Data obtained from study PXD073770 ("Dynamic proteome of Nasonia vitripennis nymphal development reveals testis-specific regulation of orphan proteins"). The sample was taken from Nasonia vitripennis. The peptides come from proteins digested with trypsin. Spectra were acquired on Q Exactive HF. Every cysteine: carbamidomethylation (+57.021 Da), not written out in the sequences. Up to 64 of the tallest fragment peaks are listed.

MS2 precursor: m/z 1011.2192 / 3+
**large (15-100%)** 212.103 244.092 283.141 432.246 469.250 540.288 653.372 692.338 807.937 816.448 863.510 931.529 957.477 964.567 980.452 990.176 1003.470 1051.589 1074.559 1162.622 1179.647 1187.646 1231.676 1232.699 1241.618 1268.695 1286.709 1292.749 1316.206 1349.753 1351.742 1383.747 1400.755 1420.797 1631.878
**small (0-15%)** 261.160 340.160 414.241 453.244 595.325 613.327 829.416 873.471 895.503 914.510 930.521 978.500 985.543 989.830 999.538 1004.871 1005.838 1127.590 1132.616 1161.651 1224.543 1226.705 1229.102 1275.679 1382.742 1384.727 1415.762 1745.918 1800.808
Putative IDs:
#1 ENIKQGLFSGIVNPNAGIQSTPIIAGHQK (confident, 99%)
Modified residues: none
Chemical formula: C134H219N39O41
Monoisotopic mass: 3030.6251 Da
Precursor error: +3.5 ppm
Share of listed intensity explained: 66%
Bonds covered: 17 of 28
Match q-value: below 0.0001
From protein: Apolipophorins (100120378, A0A7M7G5E8)
Organism: Nasonia vitripennis
Peak labels: 469.250 [y4], 540.288 [y5 +A], 653.372 [y6 +I], 863.510 [y8 +PI], 964.567 [y9 +T], 1051.589 [y10 +S], 1179.647 [y11 +Q], 1292.749 [y12 +I], 1349.753 [y13 +G], 1420.797 [y14 +A], 1631.878 [y16 +PN], 816.448 [y16 2+], 1745.918 [y17 +N], 873.471 [y17 2+], 244.092 [b2 +EN], 613.327 [b5 +IKQ], 930.521 [b8 +GLF], 1074.559 [b10 +SG], 1187.646 [b11 +I], 1286.709 [b12 +V], 1400.755 [b13 +N], 1161.651 [y11-H2O], 1162.622 [y11-NH3], 807.937 [y16-NH3 2+], 595.325 [b5-H2O], 999.538 [b9-H2O], 1268.695 [b12-H2O], 1382.742 [b13-H2O], 1383.747 [b13-NH3], 212.103 [internal-NP], 261.160 [internal-LF], 283.141 [internal-PNA], 340.160 [internal-PNAG], 453.244 [internal-PNAGI], 931.529 [b8 isotope]